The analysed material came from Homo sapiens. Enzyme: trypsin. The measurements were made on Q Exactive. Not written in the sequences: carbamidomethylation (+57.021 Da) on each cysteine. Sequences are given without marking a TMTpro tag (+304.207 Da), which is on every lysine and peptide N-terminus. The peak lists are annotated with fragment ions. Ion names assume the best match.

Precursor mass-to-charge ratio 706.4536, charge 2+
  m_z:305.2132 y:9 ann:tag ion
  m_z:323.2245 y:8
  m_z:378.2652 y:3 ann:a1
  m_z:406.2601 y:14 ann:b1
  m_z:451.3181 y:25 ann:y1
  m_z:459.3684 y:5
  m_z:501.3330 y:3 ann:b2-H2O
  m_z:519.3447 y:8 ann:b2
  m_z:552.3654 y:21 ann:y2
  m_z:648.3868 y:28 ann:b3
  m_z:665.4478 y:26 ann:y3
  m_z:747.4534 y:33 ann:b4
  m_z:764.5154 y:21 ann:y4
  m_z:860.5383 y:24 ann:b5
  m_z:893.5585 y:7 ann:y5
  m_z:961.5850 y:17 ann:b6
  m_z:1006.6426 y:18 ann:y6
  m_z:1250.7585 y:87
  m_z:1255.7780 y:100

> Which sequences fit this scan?
TLEVLTK (confident, 99%)

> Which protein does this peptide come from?
BPI fold-containing family C protein (BPIFC, Q8NFQ6), residues 216 to 222; it is shared, with other genes numbering 1.

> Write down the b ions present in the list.
b1, b2, b3, b4, b5 and b6.